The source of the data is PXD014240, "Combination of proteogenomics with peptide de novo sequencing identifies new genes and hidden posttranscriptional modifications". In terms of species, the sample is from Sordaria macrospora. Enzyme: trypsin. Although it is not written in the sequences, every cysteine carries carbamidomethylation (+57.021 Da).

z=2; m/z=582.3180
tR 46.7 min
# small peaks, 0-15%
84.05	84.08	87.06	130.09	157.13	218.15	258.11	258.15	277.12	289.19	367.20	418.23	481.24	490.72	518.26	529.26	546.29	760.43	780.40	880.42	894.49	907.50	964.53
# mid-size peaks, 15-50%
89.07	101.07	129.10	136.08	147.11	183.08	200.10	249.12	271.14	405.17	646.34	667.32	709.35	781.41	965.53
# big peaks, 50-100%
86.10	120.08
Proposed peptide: AQALLWNGYK
P(correct): 90%
Molecular formula: C55H82N14O14; Calculated mass: 1162.6135 Da; Precursor error: +6.8 ppm; Intensity explained: 45%; Cleavages seen: 7 of 9; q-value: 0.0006; Order taken from the database: A1-Q2, G8-Y9
Peak assignments: y1 (147.11), y3 (367.20), y4 (481.24), y5 (667.32), y6 (780.40), y8 (964.53), b2 (200.10), b3 (271.14), y1-H2O (129.10), y1-NH3 (130.09), b2-NH3 (183.08), imm Q-NH3 (84.05), imm K-NH3 (84.08), imm L/I (86.10), imm N (87.06), imm Q (101.07), imm Y (136.08)
Likely interfering peptide: FEQLFSNGNYQEAAK (3+), giving y2 (218.15), b2 (277.12), y3 (289.19), b3 (405.17), y4 (418.23), b4 (518.26), y5 (546.29), y6 (709.35), y8 (880.42)